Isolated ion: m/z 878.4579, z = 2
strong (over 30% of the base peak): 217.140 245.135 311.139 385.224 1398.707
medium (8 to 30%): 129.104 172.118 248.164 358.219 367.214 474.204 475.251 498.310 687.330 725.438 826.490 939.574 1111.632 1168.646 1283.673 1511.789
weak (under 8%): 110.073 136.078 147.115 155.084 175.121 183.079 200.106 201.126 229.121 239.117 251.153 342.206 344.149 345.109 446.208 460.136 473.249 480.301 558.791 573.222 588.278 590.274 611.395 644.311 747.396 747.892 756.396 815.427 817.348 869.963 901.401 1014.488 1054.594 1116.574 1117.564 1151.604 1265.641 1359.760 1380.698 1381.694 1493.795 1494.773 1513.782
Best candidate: MILDDGGDLTNLIHTK, 0.99
Mods: none; Calculated mass: 1754.8873 Da; Precursor error: +7.9 ppm; From protein: Adenosylhomocysteinase (AHCY, P23526); Location: 127-142; Organism: Homo sapiens; Observed mass: 1754.901 Da
Fragment assignments:
110.073 imm H
129.104 y1-H2O
147.115 y1
201.126 internal LD-CO
217.140 a2
229.121 internal LD
239.117 internal HT
245.135 b2
248.164 y2
251.153 internal IH
342.206 internal ILD
344.149 internal LDD
345.109 internal DDGG
358.219 b3
367.214 y3-H2O
385.224 y3
473.249 b4
480.301 y4-H2O
498.310 y4
588.278 b5
611.395 y5
725.438 y6
747.396 y14-H2O++
747.892 y14-NH3++
756.396 y14++
817.348 b8
826.490 y7
939.574 y8
1054.594 y9
1111.632 y10
1168.646 y11
1283.673 y12
1380.698 y13-H2O
1381.694 y13-H2O isotope
1398.707 y13
1494.773 y14-NH3
1511.789 y14

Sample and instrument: The sample analysed here came from Homo sapiens. Precursor fragmentation: HCD.